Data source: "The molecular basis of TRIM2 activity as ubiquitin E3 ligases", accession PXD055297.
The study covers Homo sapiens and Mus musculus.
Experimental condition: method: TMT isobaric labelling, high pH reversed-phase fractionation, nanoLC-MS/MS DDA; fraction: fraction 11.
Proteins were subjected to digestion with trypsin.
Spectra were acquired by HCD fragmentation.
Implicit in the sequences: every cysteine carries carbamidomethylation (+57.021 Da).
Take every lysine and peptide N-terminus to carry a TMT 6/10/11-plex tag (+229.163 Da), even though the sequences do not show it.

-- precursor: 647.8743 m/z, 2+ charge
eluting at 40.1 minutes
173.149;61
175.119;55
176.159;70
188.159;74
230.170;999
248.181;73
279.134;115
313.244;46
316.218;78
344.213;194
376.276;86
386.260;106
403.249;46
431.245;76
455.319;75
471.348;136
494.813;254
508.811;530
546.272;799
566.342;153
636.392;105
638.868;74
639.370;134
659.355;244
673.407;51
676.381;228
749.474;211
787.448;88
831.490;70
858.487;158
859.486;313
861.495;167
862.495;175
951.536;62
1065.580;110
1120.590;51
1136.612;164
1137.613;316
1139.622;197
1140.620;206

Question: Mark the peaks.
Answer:
| m/z | ion |
|---|---|
| 279.134 | y2 +PY |
| 636.392 | y3 +K |
| 749.474 | y4 +L |
| 951.536 | y6 +SD |
| 344.213 | b1 +N |
| 431.245 | b2 +S |
| 546.272 | b3 +D |
| 659.355 | b4 +L |
| 508.811 | b5^2 +K |
| 316.218 | a1 |
| 403.249 | a2 |
| 638.868 | precursor-H2O^2 |
| 673.407 | SDLK internal |
| 230.170 | tag ion |

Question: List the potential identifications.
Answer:
  NSDLKPY (confidence 0.95)